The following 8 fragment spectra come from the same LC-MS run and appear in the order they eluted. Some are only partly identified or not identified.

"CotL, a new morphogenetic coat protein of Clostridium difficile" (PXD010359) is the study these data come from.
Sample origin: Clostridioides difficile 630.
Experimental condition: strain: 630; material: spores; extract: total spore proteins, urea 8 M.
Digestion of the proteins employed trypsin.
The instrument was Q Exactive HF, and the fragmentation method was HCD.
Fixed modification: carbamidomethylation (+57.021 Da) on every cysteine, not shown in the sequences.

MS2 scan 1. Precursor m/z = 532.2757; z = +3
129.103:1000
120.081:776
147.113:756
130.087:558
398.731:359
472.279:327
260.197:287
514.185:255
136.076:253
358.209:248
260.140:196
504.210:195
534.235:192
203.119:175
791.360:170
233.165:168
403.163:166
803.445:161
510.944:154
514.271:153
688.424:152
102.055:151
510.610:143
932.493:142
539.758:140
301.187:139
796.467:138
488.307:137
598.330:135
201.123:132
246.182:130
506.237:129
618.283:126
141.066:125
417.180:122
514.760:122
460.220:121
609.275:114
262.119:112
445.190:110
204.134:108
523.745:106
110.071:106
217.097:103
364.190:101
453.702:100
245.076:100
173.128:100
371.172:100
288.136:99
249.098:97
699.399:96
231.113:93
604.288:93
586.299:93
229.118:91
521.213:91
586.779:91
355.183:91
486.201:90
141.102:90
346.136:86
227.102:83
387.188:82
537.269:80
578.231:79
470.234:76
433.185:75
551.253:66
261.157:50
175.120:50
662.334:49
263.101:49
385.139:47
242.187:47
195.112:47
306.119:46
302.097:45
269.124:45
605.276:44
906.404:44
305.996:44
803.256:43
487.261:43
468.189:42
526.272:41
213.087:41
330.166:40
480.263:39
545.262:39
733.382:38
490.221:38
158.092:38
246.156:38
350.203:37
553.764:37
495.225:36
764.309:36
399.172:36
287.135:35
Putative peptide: REM(+15.99)TKEDTVEVLK at M+1
Confidence: 99%
Lower-ranked matches: n/a
Modifications: oxidation on M3; Cleavages seen: 9 of 12; Observed mass: 1593.805 Da (M+1 peak)
Assignments:
129.10	y1-H2O
147.11	y1
130.09	y1-NH3
260.20	y2
534.24	b4
791.36	b6
803.45	y7
510.94	prec-CH4SO+++ 13C
688.42	y6
102.06	E immonium
510.61	prec-CH4SO+++
932.49	y8
488.31	y4
598.33	b5-CH4SO
506.24	a4
618.28	b10++
609.28	b10-H2O++
445.19	b7-NH3++
217.10	b3++
453.70	b7++
387.19	b6-H2O++
470.23	b4-CH4SO
433.19	b3
662.33	b5
242.19	y2-H2O
269.12	b2-NH3
906.40	b7
526.27	prec-NH3+++
330.17	internal TVE
553.76	b9++
495.23	b8-H2O++

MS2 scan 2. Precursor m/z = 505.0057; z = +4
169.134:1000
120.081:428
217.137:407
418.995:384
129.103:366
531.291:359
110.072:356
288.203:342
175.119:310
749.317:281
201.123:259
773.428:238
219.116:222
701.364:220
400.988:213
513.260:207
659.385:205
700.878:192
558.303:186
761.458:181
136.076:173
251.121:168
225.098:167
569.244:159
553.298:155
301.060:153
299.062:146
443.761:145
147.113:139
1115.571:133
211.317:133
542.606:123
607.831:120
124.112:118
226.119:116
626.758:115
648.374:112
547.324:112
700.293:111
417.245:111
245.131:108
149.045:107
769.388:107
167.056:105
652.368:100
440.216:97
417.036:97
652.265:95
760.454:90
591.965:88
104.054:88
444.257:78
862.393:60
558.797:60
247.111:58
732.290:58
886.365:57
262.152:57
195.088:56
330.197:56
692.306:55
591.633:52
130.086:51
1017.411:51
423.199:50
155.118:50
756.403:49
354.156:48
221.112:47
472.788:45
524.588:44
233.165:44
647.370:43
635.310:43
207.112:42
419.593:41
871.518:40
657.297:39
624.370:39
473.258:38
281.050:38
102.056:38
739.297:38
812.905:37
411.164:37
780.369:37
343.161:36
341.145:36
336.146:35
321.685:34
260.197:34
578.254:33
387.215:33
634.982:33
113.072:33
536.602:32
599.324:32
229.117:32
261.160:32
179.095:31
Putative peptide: LMFSHGEVGGDLNKNEIR at M+1
Confidence: 99%
Lower-ranked matches: n/a
Modifications: none; Cleavages seen: 13 of 17; Observed mass: 2015.994 Da (M+1 peak)
Assignments:
120.08	F immonium
217.14	a2
531.29	y4
110.07	H immonium
288.20	y2
175.12	y1
773.43	y6
513.26	y14+++
659.39	y5
558.30	y10++
443.76	y7++
1115.57	y10
607.83	y11++
417.25	y3
245.13	b2
769.39	y14++
104.05	M immonium
330.20	y5++
423.20	internal HGEV
756.40	y6-NH3
102.06	E immonium
812.91	y15++
411.16	internal SHGE
343.16	internal DLN
321.69	y5-NH3++
387.22	y6++
634.98	y17+++
599.32	y11-NH3++

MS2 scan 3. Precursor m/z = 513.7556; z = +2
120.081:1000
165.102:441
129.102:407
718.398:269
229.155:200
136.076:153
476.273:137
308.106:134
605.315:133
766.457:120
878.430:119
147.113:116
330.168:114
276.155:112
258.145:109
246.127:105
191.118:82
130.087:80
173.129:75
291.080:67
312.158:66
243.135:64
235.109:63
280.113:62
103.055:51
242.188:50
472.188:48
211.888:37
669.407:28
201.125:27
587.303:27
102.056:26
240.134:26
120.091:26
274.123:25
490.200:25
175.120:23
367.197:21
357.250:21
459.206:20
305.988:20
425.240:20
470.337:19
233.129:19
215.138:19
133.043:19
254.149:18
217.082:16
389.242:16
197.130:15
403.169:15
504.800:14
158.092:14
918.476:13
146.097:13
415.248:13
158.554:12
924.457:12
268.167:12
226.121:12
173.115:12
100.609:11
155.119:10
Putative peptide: FCIESIEK at M+1
Confidence: 99%
Lower-ranked matches: n/a
Modifications: only the fixed ones; Cleavages seen: 7 of 7; Observed mass: 1025.497 Da (M+1 peak)
Assignments:
120.08	F immonium
129.10	y1-H2O
718.40	y6
476.27	y4
308.11	b2
605.32	y5
878.43	y7
147.11	y1
330.17	internal IES
276.16	y2
258.15	y2-H2O
246.13	internal CI-CO
130.09	y1-NH3
173.13	internal SI-CO
312.16	internal IES-H2O
243.14	internal IE
280.11	a2
201.13	internal SI
587.30	y5-H2O
102.06	E immonium
274.12	internal CI
490.20	internal CIES
459.21	internal ESIE
215.14	internal IE-CO
133.04	C(cam) immonium
217.08	internal ES
389.24	y3

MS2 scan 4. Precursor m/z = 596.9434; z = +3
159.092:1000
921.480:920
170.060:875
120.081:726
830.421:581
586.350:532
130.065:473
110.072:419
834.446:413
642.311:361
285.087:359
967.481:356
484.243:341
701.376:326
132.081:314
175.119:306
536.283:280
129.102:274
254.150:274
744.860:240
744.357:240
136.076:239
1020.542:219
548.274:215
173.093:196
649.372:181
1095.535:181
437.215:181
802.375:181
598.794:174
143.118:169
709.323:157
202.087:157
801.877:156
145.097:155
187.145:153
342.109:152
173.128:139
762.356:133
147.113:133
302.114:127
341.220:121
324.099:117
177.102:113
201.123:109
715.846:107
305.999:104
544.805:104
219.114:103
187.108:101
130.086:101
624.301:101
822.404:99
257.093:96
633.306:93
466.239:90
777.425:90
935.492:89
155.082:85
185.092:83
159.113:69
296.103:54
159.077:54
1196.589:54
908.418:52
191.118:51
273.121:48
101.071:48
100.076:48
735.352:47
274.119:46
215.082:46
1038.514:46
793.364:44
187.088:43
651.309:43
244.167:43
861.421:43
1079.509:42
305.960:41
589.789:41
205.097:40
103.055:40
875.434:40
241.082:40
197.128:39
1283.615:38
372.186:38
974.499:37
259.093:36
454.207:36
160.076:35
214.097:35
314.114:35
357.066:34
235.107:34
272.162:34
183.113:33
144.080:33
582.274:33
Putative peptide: unassigned
Observed mass: 1787.808 Da

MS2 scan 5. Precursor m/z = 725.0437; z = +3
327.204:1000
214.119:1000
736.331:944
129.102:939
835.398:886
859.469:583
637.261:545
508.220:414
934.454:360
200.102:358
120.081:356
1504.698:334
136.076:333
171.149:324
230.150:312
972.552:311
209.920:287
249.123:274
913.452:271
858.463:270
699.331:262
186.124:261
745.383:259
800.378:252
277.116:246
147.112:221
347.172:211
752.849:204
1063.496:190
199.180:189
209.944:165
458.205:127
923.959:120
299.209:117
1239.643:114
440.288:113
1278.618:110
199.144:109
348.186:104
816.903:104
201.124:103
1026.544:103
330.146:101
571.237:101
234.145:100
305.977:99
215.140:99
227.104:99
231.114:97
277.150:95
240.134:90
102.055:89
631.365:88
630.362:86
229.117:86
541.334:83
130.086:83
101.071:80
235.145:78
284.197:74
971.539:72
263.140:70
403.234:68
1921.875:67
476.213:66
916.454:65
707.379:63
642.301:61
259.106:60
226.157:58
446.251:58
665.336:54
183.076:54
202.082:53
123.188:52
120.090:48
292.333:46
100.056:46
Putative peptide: (+43.01)-GIIITKPESQEVVVECNSK
Confidence: 85%
Lower-ranked matches: something else [15%]
Modifications: carbamylation on the N-terminus; Mass error: -0.2 ppm; Cleavages seen: 15 of 18; Observed mass: 2172.109 Da
Assignments:
327.20	b3
214.12	b2
736.33	y6
129.10	y1-H2O
835.40	y7
637.26	y5
508.22	y4
934.45	y8
1504.70	y13
171.15	internal VV-CO
230.15	internal TK
186.12	a2
147.11	y1
752.85	y13++
1063.50	y9
923.96	y16++
299.21	a3
1239.64	b11
440.29	b4
1278.62	y11
199.14	internal VV
348.19	y3
816.90	y14++
201.12	internal EV-CO
571.24	internal PESQE
234.15	y2
215.14	internal IT
227.10	internal PE
102.06	E immonium
229.12	internal EV
541.33	b5
130.09	y1-NH3
101.07	Q immonium
916.45	y8-H2O
226.16	internal KP
202.08	internal NS

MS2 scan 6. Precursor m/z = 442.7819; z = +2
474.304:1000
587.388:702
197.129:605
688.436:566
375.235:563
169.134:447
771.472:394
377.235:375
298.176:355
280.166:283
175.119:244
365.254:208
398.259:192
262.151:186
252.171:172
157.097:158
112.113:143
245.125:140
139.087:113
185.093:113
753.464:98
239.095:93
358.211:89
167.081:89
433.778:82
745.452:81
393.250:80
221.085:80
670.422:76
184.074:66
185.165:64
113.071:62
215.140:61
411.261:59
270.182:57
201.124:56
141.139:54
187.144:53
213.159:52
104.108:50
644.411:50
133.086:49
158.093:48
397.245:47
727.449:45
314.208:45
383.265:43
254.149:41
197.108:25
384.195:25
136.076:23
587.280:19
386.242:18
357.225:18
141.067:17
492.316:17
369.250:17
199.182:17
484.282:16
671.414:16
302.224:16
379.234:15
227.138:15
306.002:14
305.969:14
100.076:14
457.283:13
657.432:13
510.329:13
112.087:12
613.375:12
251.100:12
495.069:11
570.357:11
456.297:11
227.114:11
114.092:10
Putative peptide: (+26.02)-LGTLVLSR
Confidence: 35%
Lower-ranked matches: something else [65%]
Observed mass: 883.549 Da
Assignments:
474.30	y4
587.39	y5
197.13	b2
688.44	y6
375.24	y3
169.13	a2
298.18	b3
280.17	b3-H2O
175.12	y1
262.15	y2
112.11	a1
245.13	y2-NH3
358.21	y3-NH3
433.78	prec-H2O++
745.45	y7
393.25	b4-H2O
670.42	y6-H2O
185.17	internal LV-CO
215.14	internal TL
411.26	b4
270.18	a3
201.12	internal LS
187.14	internal TL-CO
213.16	internal LV
158.09	y1-NH3
727.45	y7-H2O
314.21	internal TLV
383.27	a4
357.23	y3-H2O
492.32	b5-H2O
671.41	y6-NH3
510.33	b5
112.09	R-NH3 immonium
570.36	y5-NH3
456.30	y4-H2O

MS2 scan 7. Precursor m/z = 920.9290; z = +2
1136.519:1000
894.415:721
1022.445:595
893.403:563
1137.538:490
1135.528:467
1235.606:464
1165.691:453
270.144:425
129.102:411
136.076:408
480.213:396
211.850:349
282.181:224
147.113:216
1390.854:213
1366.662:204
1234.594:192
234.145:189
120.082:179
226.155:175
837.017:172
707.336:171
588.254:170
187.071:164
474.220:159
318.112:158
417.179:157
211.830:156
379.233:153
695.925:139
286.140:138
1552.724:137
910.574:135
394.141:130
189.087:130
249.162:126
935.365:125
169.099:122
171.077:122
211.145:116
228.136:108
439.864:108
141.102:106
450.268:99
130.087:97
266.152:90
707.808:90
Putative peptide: TSVGEMVIEGENLDMSK at M+2
Confidence: 99%
Lower-ranked matches: n/a
Modifications: none; Cleavages seen: 10 of 16; Observed mass: 1839.843 Da (M+2 peak)
Assignments:
1022.45	y9
893.40	y8
1135.53	y10
1235.61	y11 13C
270.14	b3-H2O
129.10	y1-H2O
480.21	y4
147.11	y1
1234.59	y11
234.15	y2
707.34	y6
474.22	b5
318.11	internal GEM
417.18	internal VGEM
286.14	internal VGE
189.09	b2
171.08	b2-H2O
130.09	y1-NH3

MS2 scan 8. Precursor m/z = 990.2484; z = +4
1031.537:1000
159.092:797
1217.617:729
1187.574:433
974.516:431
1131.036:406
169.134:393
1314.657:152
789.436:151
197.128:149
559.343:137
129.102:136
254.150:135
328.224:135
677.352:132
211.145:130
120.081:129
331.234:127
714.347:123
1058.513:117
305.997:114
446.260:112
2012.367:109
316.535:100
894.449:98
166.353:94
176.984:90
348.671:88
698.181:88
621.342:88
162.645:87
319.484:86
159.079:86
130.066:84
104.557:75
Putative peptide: KAIGCFPVYCPEEIIHAAGM(+15.99)LPVGIWGGQTELDLAK at M+1
Confidence: 90%
Lower-ranked matches: n/a
Modifications: oxidation on M20; Cleavages seen: 9 of 35; Observed mass: 3956.964 Da (M+1 peak)
Assignments:
1031.54	y10
159.09	W immonium
1217.62	y11
1187.57	b21++
974.52	y9
1131.04	b20++
169.13	internal PV-CO
789.44	y7
197.13	internal PV
559.34	y5
129.10	y1-H2O
254.15	internal PVG
211.15	internal LP
120.08	F immonium
331.23	y3
446.26	y4